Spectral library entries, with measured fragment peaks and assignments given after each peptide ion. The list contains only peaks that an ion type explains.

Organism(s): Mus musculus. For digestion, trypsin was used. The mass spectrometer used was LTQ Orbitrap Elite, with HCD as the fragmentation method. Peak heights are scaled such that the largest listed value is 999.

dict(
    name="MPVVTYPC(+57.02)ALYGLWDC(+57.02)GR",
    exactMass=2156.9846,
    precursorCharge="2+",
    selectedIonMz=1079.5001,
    peak_list=[(136.0754, 40, "imm. Y"), (169.1331, 102, "internal-PV-CO"), (175.1185, 33, "y1"), (197.1280, 187, "internal-PV"), (201.1049, 64, "a2"), (229.1002, 86, "b2"), (258.0905, 37, "internal-PC(+57.02)"), (296.1968, 279, "internal-PVV"), (310.1581, 60, "b3-H2O"), (328.1690, 512, "b3"), (329.1273, 49, "internal-PC(+57.02)A"), (346.1756, 31, "internal-VTY-H2O"), (364.1873, 20, "internal-VTY"), (392.1713, 265, "y3"), (397.2448, 70, "internal-PVVT"), (399.2428, 100, "a4"), (427.2377, 154, "b4"), (442.2125, 41, "internal-PC(+57.02)AL"), (500.2871, 28, "a5"), (507.1974, 52, "y4"), (510.2750, 161, "b5-H2O"), (528.2854, 110, "b5"), (560.3085, 51, "internal-PVVTY"), (605.2779, 26, "internal-PC(+57.02)ALY"), (663.3527, 62, "a6"), (673.3381, 73, "b6-H2O"), (691.3505, 54, "b6"), (693.2798, 58, "y5"), (734.3292, 66, "y12 2+"), (806.3607, 24, "y6"), (815.8582, 20, "y13 2+"), (816.3656, 30, "y13 2+ M+1"), (863.3834, 122, "y7"), (1026.4490, 114, "y8"), (1139.5287, 70, "y9"), (1210.5713, 62, "y10"), (1370.5948, 65, "y11"), (1450.6344, 34, "y12-NH3"), (1467.6523, 999, "y12"), (1630.7139, 188, "y13"), (1731.7611, 247, "y14"), (1830.8314, 67, "y15")]
)
Estimated probability: 0.99

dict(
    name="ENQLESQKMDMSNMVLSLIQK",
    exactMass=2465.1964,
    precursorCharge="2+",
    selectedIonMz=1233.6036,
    peak_list=[(129.1021, 355, "y1-H2O"), (201.1229, 141, "internal-LS"), (226.0825, 149, "b2-H2O"), (242.1504, 278, "internal-QL"), (243.1086, 153, "internal-NQ"), (244.0943, 153, "b2"), (257.1606, 472, "y2-H2O"), (258.1447, 667, "y2-NH3"), (275.1716, 642, "y2"), (354.1414, 593, "b3-H2O"), (372.1515, 753, "b3"), (388.2556, 669, "y3"), (467.2251, 308, "b4-H2O"), (485.2336, 530, "b4"), (501.3413, 387, "y4"), (588.3707, 999, "y5"), (596.2669, 194, "b5-H2O"), (597.2591, 214, "b5-NH3"), (614.2791, 375, "b5"), (701.4549, 685, "y6"), (759.3247, 139, "b13-H2O 2+"), (759.8115, 207, "b13-NH3 2+"), (768.3280, 454, "b13 2+"), (800.5159, 227, "y7"), (824.8386, 245, "b14-H2O 2+"), (829.3787, 149, "b7"), (833.8462, 557, "b14 2+"), (883.3752, 199, "b15 2+"), (957.4736, 139, "b8"), (974.4386, 184, "b17-H2O 2+"), (1071.4775, 153, "b9-NH3"), (1088.5063, 286, "b9"), (1151.5607, 151, "b20-H2O 2+"), (1203.5409, 268, "b10"), (1224.5902, 691, "p-H2O 2+"), (1263.6682, 205, "y11"), (1378.6981, 435, "y12"), (1421.5936, 150, "b12"), (1509.7312, 470, "y13"), (1535.6632, 194, "b13"), (1637.8156, 240, "y14"), (1852.9127, 162, "y16"), (1981.9475, 222, "y17")]
)
Estimated probability: 0.99

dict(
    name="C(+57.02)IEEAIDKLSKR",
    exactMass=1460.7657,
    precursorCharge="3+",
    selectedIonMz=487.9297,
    peak_list=[(133.0427, 129, "a1"), (175.1186, 161, "y1"), (215.1390, 32, "internal-IE-CO"), (231.0972, 33, "internal-EE-CO"), (241.0818, 31, "internal-EE-H2O"), (243.1341, 41, "internal-IE"), (244.1298, 43, "internal-DK"), (246.1270, 885, "a2"), (259.0928, 60, "internal-EE"), (274.1220, 136, "b2"), (312.1198, 38, "internal-EEA-H2O"), (316.2165, 93, "y5 2+"), (330.1301, 81, "internal-EEA"), (373.7302, 70, "y6 2+"), (390.2466, 144, "y3"), (403.1655, 38, "b3"), (430.2723, 77, "y7 2+"), (465.7915, 232, "y8 2+"), (481.9273, 214, "p-H2O 3+"), (482.2597, 262, "p-NH3 3+"), (503.3321, 163, "y4"), (521.3080, 90, "y9-H2O 2+"), (530.3132, 214, "y9 2+"), (585.8297, 452, "y10-H2O 2+"), (594.8350, 999, "y10 2+"), (603.2470, 32, "b5"), (631.4275, 137, "y5"), (651.3776, 159, "y11 2+"), (746.4471, 207, "y6"), (859.5353, 65, "y7"), (930.5782, 60, "y8")]
)
Estimated probability: 0.99

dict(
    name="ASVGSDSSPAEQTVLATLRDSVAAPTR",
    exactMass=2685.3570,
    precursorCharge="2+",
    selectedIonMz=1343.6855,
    peak_list=[(175.1187, 76, "y1"), (240.1344, 22, "b3-H2O"), (356.1932, 84, "y3-NH3"), (373.2191, 79, "y3"), (427.2333, 19, "y4-NH3"), (444.2576, 39, "y4"), (515.2921, 37, "y5"), (614.3647, 23, "y6"), (701.3941, 403, "y7"), (798.4139, 18, "y8-H2O"), (816.4177, 37, "y8"), (849.9774, 161, "y16 2+"), (990.0382, 24, "y19-NH3 2+"), (998.5425, 88, "y19 2+"), (1033.5540, 20, "y20-NH3 2+"), (1042.0520, 40, "y20 2+"), (1042.5592, 60, "y20 2+ M+1"), (1068.5919, 17, "y10-NH3"), (1077.0691, 47, "y21-NH3 2+"), (1085.5741, 653, "y21 2+"), (1086.0762, 999, "y21 2+ M+1"), (1134.5739, 32, "y22-NH3 2+"), (1143.0940, 21, "y22 2+"), (1169.6182, 51, "y11-NH3"), (1215.1184, 23, "y24 2+"), (1240.6598, 41, "y12-NH3"), (1334.6768, 234, "p-H2O 2+"), (1335.1761, 501, "p-NH3 2+"), (1353.7416, 34, "y13-NH3"), (1452.8160, 18, "y14-NH3"), (1979.0446, 31, "y19-NH3"), (1985.9622, 79, "b20")]
)
Estimated probability: 0.99